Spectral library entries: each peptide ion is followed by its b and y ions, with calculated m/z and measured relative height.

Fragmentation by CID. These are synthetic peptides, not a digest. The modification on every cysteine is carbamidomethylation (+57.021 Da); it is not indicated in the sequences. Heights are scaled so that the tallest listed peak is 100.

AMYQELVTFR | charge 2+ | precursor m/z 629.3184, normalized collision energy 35
1083.518   5 <b9>
1055.552   30 <y8>
936.450   12 <b8>
892.489   29 <y7>
835.402   60 <b7>
764.430   39 <y6>
736.333   30 <b6>
635.388   28 <y5>
623.249   3 <b5>
593.800   5 <y9^2>
528.280   100 <y8^2>
522.303   48 <y4>
494.207   8 <b4>
446.748   2 <y7^2>
423.235   91 <y3>
366.148   7 <b3>
322.187   20 <y2>
203.085   4 <b2>

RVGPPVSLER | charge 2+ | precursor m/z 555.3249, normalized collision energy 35
953.541   42 <y9>
935.531   100 <b9>
854.473   30 <y8>
806.488   26 <b8>
797.452   13 <y7>
700.399   9 <y6>
693.404   23 <b7>
606.372   25 <b6>
603.346   2 <y5>
504.278   8 <y4>
427.740   2 <y8^2>
417.246   6 <y3>
410.251   6 <b4>
399.229   9 <y7^2>
347.206   2 <b7^2>
313.198   8 <b3>
304.162   2 <y2>
256.177   4 <b2>
175.119   34 <y1>

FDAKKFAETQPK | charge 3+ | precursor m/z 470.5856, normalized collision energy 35
948.515   9 <y8>
820.420   14 <y7>
737.398   2 <b6>
673.352   17 <y6>
632.322   100 <b11^2>
602.314   20 <y5>
590.330   9 <b5>
583.796   12 <b10^2>
574.327   86 <y10^2>
538.809   13 <y9^2>
519.766   19 <b9^2>
474.761   13 <y8^2>
473.272   3 <y4>
462.235   11 <b4>
410.714   6 <y7^2>
404.721   4 <b7^2>
372.224   3 <y3>
369.203   7 <b6^2>
337.179   2 <y6^2>
334.140   3 <b3>
295.668   1 <b5^2>
263.103   27 <b2>
244.166   15 <y2>
231.621   1 <b4^2>
186.616   2 <y3^2>
147.113   2 <y1>